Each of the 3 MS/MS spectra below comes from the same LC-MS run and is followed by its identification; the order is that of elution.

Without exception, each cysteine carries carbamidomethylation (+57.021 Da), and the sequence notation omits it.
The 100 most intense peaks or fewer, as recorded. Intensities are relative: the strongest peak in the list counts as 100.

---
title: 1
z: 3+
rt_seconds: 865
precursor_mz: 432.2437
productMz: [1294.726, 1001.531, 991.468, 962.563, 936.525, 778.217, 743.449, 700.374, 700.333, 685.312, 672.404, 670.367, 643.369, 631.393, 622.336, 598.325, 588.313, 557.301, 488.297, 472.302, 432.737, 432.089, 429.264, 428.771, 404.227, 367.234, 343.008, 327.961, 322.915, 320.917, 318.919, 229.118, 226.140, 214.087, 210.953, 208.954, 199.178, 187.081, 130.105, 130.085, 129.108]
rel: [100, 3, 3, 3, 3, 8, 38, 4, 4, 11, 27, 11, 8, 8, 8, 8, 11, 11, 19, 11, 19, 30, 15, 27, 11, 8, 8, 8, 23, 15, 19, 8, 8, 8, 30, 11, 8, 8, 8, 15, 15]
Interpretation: ADKLELHPMLK (fairly confident, 90%)
PTMs: none
Calculated monoisotopic mass: 1293.7115 Da
Explained intensity: 29%
Annotation: 130.085 is y1-17, 404.227 is b7(2+), 488.297 is y4, 557.301 is b5, 670.367 is b6, 962.563 is y8-18, 1294.726 is parent

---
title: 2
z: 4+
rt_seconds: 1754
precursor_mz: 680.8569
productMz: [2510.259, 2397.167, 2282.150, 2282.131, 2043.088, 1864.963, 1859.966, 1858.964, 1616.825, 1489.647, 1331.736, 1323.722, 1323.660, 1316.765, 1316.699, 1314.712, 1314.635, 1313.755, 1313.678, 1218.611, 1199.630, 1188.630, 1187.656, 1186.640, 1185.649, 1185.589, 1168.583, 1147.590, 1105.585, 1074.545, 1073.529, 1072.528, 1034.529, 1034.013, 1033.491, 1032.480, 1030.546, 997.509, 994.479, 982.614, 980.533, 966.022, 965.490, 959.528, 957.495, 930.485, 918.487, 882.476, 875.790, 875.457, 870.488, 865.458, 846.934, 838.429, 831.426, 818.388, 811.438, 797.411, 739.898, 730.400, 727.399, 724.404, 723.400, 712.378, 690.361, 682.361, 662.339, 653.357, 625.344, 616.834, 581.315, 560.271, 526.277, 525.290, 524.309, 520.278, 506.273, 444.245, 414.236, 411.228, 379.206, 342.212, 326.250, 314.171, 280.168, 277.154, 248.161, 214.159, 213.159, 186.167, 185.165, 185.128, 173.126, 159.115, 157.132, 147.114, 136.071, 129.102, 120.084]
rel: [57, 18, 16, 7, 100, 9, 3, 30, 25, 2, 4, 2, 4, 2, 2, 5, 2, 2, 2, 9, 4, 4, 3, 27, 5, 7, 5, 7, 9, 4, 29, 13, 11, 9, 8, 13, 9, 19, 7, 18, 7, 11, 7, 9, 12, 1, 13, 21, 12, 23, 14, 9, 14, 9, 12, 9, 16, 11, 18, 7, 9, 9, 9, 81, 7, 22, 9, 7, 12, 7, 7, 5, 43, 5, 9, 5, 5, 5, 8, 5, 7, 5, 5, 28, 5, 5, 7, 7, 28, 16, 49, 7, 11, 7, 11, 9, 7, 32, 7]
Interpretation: VLLDSKDSTAVDYKLDSFAQLYTK (confident, 99%)
PTMs: none
Calculated monoisotopic mass: 2719.3956 Da
Explained intensity: 20%
Annotation: 129.102 is y1-18, 147.114 is y1, 185.165 is a2, 186.167 is a2 isotope, 213.159 is b2, 248.161 is y2, 326.250 is b3, 411.228 is y3, 524.309 is y4, 690.361 is b19(3+), 723.400 is y6, 870.488 is y7, 882.476 is b16(2+), 957.495 is y8, 1030.546 is b10, 1072.528 is y9, 1168.583 is y10-17

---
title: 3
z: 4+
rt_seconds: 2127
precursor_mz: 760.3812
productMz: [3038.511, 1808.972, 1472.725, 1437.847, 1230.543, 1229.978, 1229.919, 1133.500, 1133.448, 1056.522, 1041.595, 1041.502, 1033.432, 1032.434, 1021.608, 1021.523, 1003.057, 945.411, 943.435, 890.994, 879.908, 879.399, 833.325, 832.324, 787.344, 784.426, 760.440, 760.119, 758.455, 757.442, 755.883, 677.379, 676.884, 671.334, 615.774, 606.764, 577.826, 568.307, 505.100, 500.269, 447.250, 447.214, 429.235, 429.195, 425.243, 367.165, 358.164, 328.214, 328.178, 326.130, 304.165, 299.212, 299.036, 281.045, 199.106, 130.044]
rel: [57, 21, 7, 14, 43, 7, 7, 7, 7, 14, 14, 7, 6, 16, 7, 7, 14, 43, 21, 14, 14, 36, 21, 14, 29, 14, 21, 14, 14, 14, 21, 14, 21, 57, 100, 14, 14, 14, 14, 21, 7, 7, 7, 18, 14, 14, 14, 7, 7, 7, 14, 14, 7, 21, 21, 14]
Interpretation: KGDEQIKQLLQAIEDVPTSLCCHAER (fairly confident, 90%)
PTMs: only the fixed ones
Calculated monoisotopic mass: 3037.4961 Da
Explained intensity: 55%
Annotation: 304.165 is y2, 358.164 is IED internal, 606.764 is y10-18(2+), 615.774 is y10(2+), 671.334 is b6, 676.884 is b12(2+), 755.883 is parent-18(4+), 787.344 is y13(2+), 832.324 is y6, 879.399 is y15(2+), 879.908 is y15(2+) isotope, 943.435 is y16(2+), 945.411 is y7, 1032.434 is y8, 1033.432 is y8 isotope, 1056.522 is y18(2+), 1133.500 is y9, 1230.543 is y10, 1808.972 is b16, 3038.511 is parent

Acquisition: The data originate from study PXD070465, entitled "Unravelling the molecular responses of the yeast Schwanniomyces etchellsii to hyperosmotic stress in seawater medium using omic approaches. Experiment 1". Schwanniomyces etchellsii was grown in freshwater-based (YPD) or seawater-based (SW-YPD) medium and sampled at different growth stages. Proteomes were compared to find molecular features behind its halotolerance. Sample conditions: organism: Schwanniomyces etchellsii; strain: CECT 11406; material: yeast cells. enzyme=trypsin. Data acquired on TripleTOF 6600+.